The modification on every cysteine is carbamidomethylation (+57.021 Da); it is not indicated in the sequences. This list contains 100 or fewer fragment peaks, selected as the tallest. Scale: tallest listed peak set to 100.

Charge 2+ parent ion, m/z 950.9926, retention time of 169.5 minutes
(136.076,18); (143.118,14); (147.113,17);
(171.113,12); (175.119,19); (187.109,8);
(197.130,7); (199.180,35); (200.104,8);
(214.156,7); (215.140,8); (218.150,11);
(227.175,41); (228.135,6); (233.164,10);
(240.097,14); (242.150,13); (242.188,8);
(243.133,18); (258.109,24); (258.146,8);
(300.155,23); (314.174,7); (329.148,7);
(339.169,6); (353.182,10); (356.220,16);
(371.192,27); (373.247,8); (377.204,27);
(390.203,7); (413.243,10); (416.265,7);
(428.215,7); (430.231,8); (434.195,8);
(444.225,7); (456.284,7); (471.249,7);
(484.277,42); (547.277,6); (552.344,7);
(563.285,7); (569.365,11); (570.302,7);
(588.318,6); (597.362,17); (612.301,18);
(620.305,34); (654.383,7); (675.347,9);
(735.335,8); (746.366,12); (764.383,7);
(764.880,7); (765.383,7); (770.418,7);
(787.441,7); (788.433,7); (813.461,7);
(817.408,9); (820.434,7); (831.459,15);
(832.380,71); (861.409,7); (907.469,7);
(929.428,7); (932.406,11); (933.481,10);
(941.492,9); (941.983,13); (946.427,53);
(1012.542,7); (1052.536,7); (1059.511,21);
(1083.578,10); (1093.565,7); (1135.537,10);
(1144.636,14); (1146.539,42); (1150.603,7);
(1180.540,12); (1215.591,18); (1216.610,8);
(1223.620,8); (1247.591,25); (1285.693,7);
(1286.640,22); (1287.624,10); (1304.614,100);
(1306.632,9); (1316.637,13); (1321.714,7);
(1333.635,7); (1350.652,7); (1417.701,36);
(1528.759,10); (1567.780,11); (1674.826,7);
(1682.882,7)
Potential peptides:
* ILEQLGTSINPDGWTEK | fairly confident, 90%
Precursor error: +6.8 ppm
Matched intensity: 58%
Backbone bonds with an ion: 14 of 16
Residues whose order the peaks leave open: T15-E16
Fragment assignments: int LG-CO 143.118, y1 147.113, int LG 171.113, a2 199.180, int QL-CO 214.156, int LE-CO 215.140, b2 227.175, int IN 228.135, int EQ-H2O 240.097, int QL 242.150, int LE 243.133, int EQ 258.109, y2-H2O 258.146, int LEQ-H2O 353.182, b3 356.220, int LEQ 371.192, y3 377.204, int EQLG 428.215, a4 456.284, b4 484.277, y4 563.285, a5 569.365, b5 597.362, y5 620.305, b6 654.383, y6 735.335, y14-H2O++ 764.383, y14-H2O++ isotope 764.880, y14-H2O++ 2nd isotope 765.383, y7 832.380, prec-H2O++ 941.983, y8 946.427, y9 1059.511, y10 1146.539, y11 1247.591, y12 1304.614, y13 1417.701

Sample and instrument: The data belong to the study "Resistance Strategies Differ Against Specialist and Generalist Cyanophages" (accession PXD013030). Sample conditions: organism: Synechococcus; treatment: cyanophage infection. Proteolytic enzyme: trypsin. Recorded with HCD fragmentation (instrument: Q Exactive).